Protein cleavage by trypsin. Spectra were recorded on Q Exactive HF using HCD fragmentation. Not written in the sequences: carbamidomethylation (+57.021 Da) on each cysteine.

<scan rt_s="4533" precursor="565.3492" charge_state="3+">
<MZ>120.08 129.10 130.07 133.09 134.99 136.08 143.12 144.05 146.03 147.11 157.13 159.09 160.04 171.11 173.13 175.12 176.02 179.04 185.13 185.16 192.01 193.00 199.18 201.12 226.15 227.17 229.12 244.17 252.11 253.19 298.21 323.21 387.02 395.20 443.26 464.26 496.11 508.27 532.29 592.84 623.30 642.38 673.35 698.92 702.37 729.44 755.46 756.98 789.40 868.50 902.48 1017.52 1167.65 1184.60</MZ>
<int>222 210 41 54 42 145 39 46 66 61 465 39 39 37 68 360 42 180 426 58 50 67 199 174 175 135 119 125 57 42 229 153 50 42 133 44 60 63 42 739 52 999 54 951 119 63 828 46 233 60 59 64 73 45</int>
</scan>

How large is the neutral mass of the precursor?
The neutral mass is 1693.026 Da, from (m/z − 1.00728) × 3.

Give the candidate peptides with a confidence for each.
  ALILVGLERVVNLER - 99%

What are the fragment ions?
143.12 -> int GL-CO, 157.13 -> a2, 171.11 -> int GL, 175.12 -> y1, 185.13 -> b2, 199.18 -> int LI-CO, 227.17 -> int LI, 298.21 -> b3, 443.26 -> y7^2, 592.84 -> y10^2, 642.38 -> y11^2, 698.92 -> y12^2, 755.46 -> y13^2, 868.50 -> y7-NH3, 1167.65 -> y10-NH3

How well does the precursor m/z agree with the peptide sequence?
The theoretical m/z is 565.3490, which gives an error of +0.4 ppm.

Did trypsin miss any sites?
No cut occurred after R9, so the count is 1.

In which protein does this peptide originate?
Collagen alpha-3(VI) chain (COL6A3, P12111), residues 1976 to 1990.

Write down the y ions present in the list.
y1, y7, y10, y11, y12 and y13.